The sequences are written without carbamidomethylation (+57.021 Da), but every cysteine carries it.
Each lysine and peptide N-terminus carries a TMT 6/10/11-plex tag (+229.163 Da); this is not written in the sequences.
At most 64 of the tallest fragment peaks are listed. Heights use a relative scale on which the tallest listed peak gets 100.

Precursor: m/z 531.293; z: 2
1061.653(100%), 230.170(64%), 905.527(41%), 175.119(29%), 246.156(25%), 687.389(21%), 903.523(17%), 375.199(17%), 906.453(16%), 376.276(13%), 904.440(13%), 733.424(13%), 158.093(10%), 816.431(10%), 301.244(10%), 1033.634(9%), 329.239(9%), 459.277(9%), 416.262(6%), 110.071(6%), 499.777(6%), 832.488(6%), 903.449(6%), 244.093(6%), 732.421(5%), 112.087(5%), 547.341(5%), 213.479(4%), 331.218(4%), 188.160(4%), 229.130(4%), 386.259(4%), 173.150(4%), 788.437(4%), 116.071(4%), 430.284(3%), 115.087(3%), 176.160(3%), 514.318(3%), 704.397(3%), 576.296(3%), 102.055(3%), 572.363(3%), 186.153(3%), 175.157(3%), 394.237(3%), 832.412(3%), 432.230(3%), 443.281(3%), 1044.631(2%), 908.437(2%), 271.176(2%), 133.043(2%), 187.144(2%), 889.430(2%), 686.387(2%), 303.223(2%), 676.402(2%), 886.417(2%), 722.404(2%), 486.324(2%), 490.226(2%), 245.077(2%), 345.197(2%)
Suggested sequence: TQLDEAR
Confidence in the match: confident, 99%
Modifications: only the fixed ones
Chemical formula: C41[13C]4H77N12[15N]O16
Bonds covered: 6 of 6
Order not fixed by the main ion series: none
Peak identities: 230.170 is cleaved tag | 175.119 is y1 | 246.156 is y2 | 687.389 is b4 | 375.199 is y3 | 158.093 is y1-NH3 | 816.431 is b5 | 459.277 is b2 | 112.087 is imm. R-NH3 | 331.218 is b1 | 229.130 is y2-NH3 | 788.437 is a5 | 102.055 is imm. E | 572.363 is b3 | 303.223 is a1 | 490.226 is y4

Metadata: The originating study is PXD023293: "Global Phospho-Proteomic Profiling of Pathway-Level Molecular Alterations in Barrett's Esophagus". The sample under study is from Homo sapiens. The sample: material: esophageal biopsy; multiplexed: Barrett's esophagus, paired adjacent normal and non-Barrett's control biopsies. Proteolytic enzyme: trypsin. The mass spectrometer was Q Exactive HF-X. Fragments with a clear isotope pattern were recalculated as singly charged ions.